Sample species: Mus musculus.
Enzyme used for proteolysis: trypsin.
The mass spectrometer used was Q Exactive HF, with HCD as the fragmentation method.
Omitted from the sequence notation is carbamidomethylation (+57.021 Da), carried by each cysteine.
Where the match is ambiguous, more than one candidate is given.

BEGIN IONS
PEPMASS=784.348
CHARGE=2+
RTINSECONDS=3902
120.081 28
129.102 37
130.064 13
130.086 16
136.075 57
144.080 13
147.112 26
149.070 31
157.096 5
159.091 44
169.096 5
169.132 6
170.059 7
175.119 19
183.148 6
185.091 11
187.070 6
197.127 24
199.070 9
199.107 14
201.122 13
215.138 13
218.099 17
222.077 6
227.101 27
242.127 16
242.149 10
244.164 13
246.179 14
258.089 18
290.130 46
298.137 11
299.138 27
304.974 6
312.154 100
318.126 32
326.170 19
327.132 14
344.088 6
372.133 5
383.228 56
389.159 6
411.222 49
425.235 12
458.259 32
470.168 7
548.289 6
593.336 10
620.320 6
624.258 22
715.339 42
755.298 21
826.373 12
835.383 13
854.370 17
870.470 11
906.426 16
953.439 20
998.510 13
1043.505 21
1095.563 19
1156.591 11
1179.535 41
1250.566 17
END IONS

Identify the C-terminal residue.
Residue: lysine (K).

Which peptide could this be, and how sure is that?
{"WMAPEVVMCETSK": 0.99}

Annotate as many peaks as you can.
129.102 is y1-H2O; 130.086 is y1-NH3; 147.112 is y1; 159.091 is Imm-W; 290.130 is a2; 298.137 is APE internal; 318.126 is b2; 326.170 is PEV internal; 389.159 is b3; 425.235 is PEVV internal; 624.258 is y5; 755.298 is y6; 854.370 is y7; 953.439 is y8; 1179.535 is y10; 1250.566 is y11

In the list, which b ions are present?
b2 and b3.

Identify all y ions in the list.
y1, y5, y6, y7, y8, y10 and y11.